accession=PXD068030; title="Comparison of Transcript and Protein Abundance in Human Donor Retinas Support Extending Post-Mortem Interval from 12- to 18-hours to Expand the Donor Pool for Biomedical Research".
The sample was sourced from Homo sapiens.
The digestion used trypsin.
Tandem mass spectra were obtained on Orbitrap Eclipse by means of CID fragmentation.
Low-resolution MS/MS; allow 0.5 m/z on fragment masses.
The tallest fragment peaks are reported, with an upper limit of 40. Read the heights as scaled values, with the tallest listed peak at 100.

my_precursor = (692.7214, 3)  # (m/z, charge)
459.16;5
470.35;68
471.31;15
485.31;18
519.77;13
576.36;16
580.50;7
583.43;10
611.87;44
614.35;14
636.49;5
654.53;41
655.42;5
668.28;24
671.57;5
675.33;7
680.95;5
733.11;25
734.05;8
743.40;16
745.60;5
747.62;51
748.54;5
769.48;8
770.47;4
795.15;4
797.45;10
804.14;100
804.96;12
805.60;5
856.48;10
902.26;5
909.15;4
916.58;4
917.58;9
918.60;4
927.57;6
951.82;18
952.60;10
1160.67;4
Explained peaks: 470.35 y4 | 471.31 y4 iso1 | 580.50 y9++ | 583.43 y5 | 654.53 b9++ | 747.62 b10++ | 769.48 y6 | 770.47 y6 iso1 | 795.15 b11-H2O++ | 804.14 b11++ | 902.26 b13++ | 916.58 y7 | 917.58 b6 | 918.60 b6 iso1 | 951.82 b14++ | 1160.67 b8
Top candidate: [+304.2071]-TVLDAIDQM[+15.9949]WLPVVR
Est. probability: 99%
Mods: a TMTpro tag on the N-terminus and oxidation on M9
Elemental formula: C88[13C]7H155N21[15N]2O26S
Monoisotopic mass: 2075.1410 Da
Backbone bonds with an ion: 7 of 14
Cleavage: one end was not made by the enzyme
Residues whose order the peaks leave open: T1-I6, D7-Q8, P12-V13